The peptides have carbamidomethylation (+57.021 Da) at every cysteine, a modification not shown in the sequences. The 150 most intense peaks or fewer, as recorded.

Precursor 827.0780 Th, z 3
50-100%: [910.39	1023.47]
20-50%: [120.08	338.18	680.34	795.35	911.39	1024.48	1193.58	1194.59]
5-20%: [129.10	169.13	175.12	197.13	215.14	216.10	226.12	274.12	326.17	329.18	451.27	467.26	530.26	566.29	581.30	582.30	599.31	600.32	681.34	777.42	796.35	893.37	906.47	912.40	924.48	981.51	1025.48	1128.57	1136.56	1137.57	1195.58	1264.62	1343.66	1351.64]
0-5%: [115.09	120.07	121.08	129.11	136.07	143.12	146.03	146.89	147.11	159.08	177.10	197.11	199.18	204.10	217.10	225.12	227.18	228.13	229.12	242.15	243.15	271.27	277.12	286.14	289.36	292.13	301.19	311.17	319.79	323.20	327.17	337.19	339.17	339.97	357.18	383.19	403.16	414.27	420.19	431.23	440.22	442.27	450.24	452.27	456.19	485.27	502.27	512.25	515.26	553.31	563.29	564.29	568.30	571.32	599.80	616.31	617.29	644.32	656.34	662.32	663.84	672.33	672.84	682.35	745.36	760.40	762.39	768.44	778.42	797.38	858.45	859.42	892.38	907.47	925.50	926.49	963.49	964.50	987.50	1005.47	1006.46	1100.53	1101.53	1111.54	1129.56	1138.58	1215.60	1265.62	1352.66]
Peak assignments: 175.12 y1 +R, 338.18 y2 +Y, 451.27 y3 +L, 566.29 y4 +D, 680.34 y5 +N, 795.35 y6 +D, 910.39 y7 +D, 1023.47 y8 +I, 512.25 y8^2, 1136.56 y9 +L, 1193.58 y10 +G, 1264.62 y11 +A, 1351.64 y12 +S, 357.18 b3 +ELN, 485.27 b4 +K, 599.31 b5 +N, 924.48 b8 +PVE, 981.51 b9 +G, 1128.57 b10 +F, 1215.60 b11 +S, 1343.66 b13 +AG, 672.33 b13^2, 662.32 y5-H2O, 892.38 y7-H2O, 893.37 y7-NH3, 1005.47 y8-H2O, 1006.46 y8-NH3, 225.12 b2-H2O, 339.17 b3-H2O, 467.26 b4-H2O, 581.30 b5-H2O, 777.42 b7-H2O, 906.47 b8-H2O, 963.49 b9-H2O, 1111.54 b10-NH3, 599.80 b11-NH3^2, 215.14 a2, 329.18 a3, 571.32 a5, 159.08 int. SA, 169.13 int. PV-CO, 197.13 int. PV, 199.18 int. LI-CO, 216.10 int. SAG, 227.18 int. LI, 228.13 int. LN, 229.12 int. VE, 242.15 int. AGL, 243.15 int. NK, 274.12 int. GFS-H2O, 286.14 int. VEG, 292.13 int. GFS, 311.17 int. NPV, 326.17 int. PVE, 383.19 int. PVEG, 530.26 int. PVEGF, 617.29 int. PVEGFS, 120.08 immonium F, 136.07 immonium Y, 121.08 immonium F 13C, 327.17 int. PVE 13C, 452.27 y3 13C, 582.30 b5-H2O 13C, 600.32 b5 13C, 672.84 b13^2 13C, 681.34 y5 13C, 778.42 b7-H2O 13C, 796.35 y6 13C, 907.47 b8-H2O 13C, 911.39 y7 13C, 912.40 y7 13C2, 925.50 b8 13C, 926.49 b8 13C2, 964.50 b9-H2O 13C, 1024.48 y8 13C, 1025.48 y8 13C2, 1137.57 y9 13C, 1138.58 y9 13C2, 1194.59 y10 13C, 1195.58 y10 13C2, 1265.62 y11 13C
Likeliest peptide: ELNKNPVEGFSAGLIDDNDLYR (high, 99%)
Elemental formula: C108H167N29O38
Calculated mass: 2478.2027 Da
Precursor error: +3.8 ppm
Intensity explained: 89%
Bonds covered: 17 of 21
Protein: Ubiquitin-conjugating enzyme E2 G1 (UBE2G1, P62253)
Residues: 16-37
Protein's organism: Homo sapiens
Precursor neutral mass: 2478.212 Da
Residues the ladder does not order: E1-N3, P6-E8

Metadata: The sample was sourced from Homo sapiens. Note that fragmentation was by HCD.